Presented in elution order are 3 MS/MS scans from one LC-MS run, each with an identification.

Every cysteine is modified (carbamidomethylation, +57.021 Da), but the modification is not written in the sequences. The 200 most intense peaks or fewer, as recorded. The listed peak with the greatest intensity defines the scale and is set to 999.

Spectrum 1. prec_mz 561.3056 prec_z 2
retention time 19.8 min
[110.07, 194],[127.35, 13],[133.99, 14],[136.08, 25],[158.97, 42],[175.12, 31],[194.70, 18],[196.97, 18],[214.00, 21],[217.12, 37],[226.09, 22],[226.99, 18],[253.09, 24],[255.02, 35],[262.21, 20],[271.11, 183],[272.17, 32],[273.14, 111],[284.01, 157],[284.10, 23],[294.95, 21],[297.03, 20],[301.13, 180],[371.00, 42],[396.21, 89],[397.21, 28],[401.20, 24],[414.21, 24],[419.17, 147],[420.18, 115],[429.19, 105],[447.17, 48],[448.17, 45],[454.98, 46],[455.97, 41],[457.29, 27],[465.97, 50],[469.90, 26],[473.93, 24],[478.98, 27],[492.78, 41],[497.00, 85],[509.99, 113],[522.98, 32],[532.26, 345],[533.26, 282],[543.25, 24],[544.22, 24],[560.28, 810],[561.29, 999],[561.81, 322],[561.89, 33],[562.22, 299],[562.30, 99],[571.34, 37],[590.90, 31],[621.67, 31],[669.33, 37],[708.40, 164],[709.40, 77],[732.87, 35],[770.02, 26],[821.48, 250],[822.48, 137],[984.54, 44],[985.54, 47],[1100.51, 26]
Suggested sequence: HYIHNGKPR (near certain)
Calculated monoisotopic mass: 1120.5890 Da
Precursor neutral mass: 1120.597 Da
Matched peaks:
  821.48 y7
  110.07 imm H
  301.13 b2
  708.40 y6
  822.48 y7 13C
  273.14 a2
  396.21 b3-H2O
  985.54 y8 13C
  984.54 y8
  492.78 y8²⁺
  571.34 y5
  272.17 y2
  175.12 y1
  397.21 b3-H2O 13C
  457.29 y4
  136.08 imm Y
  414.21 b3

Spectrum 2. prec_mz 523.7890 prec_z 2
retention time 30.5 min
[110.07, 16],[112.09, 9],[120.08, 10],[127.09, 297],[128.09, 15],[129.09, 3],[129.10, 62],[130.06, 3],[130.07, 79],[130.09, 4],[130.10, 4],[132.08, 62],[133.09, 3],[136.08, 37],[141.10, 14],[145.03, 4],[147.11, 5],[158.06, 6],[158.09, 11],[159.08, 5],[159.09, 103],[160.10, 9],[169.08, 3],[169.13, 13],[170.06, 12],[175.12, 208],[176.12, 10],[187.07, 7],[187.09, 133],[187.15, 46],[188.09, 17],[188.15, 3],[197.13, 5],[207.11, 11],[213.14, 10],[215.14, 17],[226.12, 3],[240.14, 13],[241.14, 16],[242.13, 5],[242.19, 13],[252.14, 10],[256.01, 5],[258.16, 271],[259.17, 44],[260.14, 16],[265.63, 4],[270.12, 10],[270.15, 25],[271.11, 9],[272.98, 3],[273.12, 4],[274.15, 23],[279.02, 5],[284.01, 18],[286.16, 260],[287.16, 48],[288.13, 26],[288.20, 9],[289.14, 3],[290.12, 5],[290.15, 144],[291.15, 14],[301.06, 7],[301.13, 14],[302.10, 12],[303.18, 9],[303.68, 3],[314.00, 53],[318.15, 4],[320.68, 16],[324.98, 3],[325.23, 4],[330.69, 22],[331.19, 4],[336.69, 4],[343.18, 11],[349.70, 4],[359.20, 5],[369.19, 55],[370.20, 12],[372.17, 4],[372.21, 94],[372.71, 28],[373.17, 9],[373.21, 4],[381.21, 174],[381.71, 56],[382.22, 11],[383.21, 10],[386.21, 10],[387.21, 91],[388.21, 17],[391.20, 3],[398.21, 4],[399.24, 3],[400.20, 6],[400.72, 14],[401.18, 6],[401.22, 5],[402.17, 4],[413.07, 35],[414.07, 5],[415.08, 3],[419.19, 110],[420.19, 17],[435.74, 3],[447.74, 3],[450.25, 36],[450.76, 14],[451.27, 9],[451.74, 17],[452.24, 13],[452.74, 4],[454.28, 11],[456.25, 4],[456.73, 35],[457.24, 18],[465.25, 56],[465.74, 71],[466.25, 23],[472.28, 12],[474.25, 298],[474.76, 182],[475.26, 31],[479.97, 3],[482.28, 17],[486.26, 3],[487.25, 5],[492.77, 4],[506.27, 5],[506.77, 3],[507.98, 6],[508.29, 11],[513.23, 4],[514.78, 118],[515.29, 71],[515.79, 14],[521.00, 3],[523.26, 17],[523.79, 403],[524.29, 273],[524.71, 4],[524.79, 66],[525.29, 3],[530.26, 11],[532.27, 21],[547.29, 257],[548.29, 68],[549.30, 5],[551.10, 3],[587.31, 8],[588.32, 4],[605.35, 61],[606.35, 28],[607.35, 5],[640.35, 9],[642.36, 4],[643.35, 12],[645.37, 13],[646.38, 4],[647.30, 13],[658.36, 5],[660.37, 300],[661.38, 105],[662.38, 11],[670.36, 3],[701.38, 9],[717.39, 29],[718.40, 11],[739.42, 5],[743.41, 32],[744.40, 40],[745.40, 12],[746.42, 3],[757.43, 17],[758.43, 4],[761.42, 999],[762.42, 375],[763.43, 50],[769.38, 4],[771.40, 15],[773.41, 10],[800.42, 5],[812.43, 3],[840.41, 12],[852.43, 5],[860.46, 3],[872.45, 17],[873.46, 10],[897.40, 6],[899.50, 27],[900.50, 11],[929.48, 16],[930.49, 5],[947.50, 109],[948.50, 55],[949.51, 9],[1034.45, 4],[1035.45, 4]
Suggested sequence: VWTLKEDR (near certain)
Calculated monoisotopic mass: 1045.5556 Da
Precursor neutral mass: 1045.563 Da
Matched peaks:
  761.42 y6
  523.79 precursor²⁺
  762.42 y6 13C
  660.37 y5
  474.25 y7²⁺
  524.29 precursor²⁺ 13C
  258.16 a2
  286.16 b2
  547.29 y4
  175.12 y1
  474.76 y7²⁺ 13C
  381.21 y6²⁺
  290.15 y2
  514.78 precursor-H2O²⁺
  419.19 y3
  947.50 y7
  661.38 y5 13C
  159.09 imm W
  372.21 y6-H2O²⁺
  387.21 b3
  465.74 y7-NH3²⁺
  515.29 precursor-H2O²⁺ 13C
  548.29 y4 13C
  524.79 precursor²⁺ 13C2
  465.25 y7-H2O²⁺
  381.71 y6²⁺ 13C
  369.19 b3-H2O
  948.50 y7 13C
  763.43 y6 13C2
  287.16 b2 13C
  187.15 int. TL-CO
  259.17 a2 13C
  744.40 y6-NH3
  743.41 y6-H2O
  475.26 y7²⁺ 13C2
  372.71 y6-H2O²⁺ 13C
  288.13 int. WT
  466.25 y7-NH3²⁺ 13C
  274.15 y4²⁺
  330.69 y5²⁺
  420.19 y3 13C
  482.28 b4-H2O
  215.14 int. TL
  388.21 b3 13C
  872.45 b7
  757.43 b6
  260.14 int. WT-CO
  929.48 y7-H2O
  291.15 y2 13C
  515.79 precursor-H2O²⁺ 13C2
  242.19 int. LK
  370.20 b3-H2O 13C
  745.40 y6-NH3 13C
  643.35 y5-NH3
  530.26 y4-NH3
  158.09 y1-NH3
  662.38 y5 13C2
  382.22 y6²⁺ 13C2
  873.46 b7 13C
  383.21 int. WTL-H2O
  270.12 int. WT-H2O
  176.12 y1 13C
  373.17 int. KED
  160.10 imm W 13C
  112.09 imm R-NH3
  949.51 y7 13C2
  401.18 y3-H2O
  930.49 y7-H2O 13C
  549.30 y4 13C2
  739.42 b6-H2O
  197.13 int. TL-H2O
  401.22 int. WTL
  402.17 y3-NH3
  265.63 y4-NH3²⁺
  373.21 y6-H2O²⁺ 13C2
  273.12 y2-NH3
  642.36 y5-H2O
  331.19 y5²⁺ 13C
  758.43 b6 13C
  525.29 precursor²⁺ 13C3
  289.14 int. WT 13C
  188.15 int. TL-CO 13C

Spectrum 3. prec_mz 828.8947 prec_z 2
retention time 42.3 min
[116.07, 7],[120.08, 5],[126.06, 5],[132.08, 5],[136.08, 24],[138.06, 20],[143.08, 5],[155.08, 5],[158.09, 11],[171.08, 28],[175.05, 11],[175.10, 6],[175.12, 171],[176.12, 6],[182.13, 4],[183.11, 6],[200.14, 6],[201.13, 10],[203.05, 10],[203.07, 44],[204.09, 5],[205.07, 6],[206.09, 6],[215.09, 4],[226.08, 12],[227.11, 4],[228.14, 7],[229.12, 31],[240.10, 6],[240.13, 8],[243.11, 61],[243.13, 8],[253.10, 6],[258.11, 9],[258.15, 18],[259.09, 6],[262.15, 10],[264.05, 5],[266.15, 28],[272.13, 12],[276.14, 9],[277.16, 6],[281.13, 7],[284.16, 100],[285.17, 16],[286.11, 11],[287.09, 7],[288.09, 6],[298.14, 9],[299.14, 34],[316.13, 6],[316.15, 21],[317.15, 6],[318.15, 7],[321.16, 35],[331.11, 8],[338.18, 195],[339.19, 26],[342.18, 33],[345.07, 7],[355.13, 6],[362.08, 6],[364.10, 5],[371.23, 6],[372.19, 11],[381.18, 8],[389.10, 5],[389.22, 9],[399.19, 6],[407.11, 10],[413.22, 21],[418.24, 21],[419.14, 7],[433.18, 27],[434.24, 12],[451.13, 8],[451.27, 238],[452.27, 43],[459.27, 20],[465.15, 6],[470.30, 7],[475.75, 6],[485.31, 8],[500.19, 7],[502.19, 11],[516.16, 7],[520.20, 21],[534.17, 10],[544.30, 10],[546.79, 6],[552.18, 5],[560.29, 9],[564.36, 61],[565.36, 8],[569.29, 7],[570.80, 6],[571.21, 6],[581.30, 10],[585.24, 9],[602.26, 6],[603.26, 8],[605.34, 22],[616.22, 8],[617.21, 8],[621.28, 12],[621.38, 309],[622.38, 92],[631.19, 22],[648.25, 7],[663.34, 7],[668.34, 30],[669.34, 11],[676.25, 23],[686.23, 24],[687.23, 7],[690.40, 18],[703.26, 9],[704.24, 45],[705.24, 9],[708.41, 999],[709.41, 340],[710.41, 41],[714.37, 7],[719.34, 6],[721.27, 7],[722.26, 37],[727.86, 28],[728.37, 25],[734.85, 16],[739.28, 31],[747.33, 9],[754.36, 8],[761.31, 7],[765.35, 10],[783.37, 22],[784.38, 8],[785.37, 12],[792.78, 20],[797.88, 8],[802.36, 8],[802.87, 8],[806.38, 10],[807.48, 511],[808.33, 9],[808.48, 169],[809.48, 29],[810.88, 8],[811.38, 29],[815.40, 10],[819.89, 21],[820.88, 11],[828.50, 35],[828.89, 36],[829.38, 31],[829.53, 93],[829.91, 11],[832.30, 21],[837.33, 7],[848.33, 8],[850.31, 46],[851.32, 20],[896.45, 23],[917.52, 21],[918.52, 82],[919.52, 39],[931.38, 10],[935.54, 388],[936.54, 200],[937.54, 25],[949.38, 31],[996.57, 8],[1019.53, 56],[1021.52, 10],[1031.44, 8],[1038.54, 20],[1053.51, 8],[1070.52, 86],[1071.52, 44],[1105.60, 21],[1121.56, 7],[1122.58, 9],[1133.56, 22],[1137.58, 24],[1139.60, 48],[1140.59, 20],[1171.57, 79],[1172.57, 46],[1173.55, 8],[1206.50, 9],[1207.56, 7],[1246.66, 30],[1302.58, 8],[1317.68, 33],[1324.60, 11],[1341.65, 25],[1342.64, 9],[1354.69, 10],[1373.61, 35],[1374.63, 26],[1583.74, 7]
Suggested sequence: [Carbamyl]-CEKTCQVSGLLYR (very likely)
Calculated monoisotopic mass: 1655.7760 Da
Precursor neutral mass: 1655.775 Da
Matched peaks:
  708.41 y6
  807.48 y7
  935.54 y8
  709.41 y6 13C
  621.38 y5
  451.27 y3
  936.54 y8 13C
  338.18 y2
  175.12 y1
  808.48 y7 13C
  622.38 y5 13C
  564.36 y4
  452.27 y3 13C
  710.41 y6 13C2
  722.26 b5
  321.16 y2-NH3
  809.48 y7 13C2
  339.19 y2 13C
  937.54 y8 13C2
  136.08 imm Y
  819.89 precursor-H2O²⁺
  917.52 y8-H2O
  459.27 y8-H2O²⁺
  258.15 int. EK
  690.40 y6-H2O
  434.24 y3-NH3
  372.19 int. QVSG
  158.09 y1-NH3
  931.38 b7-H2O
  240.13 int. EK-H2O
  565.36 y4 13C
  1302.58 b11-NH3
  228.14 int. QV
  200.14 int. QV-CO
  371.23 int. SGLL
  176.12 y1 13C
  277.16 int. LY

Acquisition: Material from Homo sapiens was analysed. Fragmented by HCD.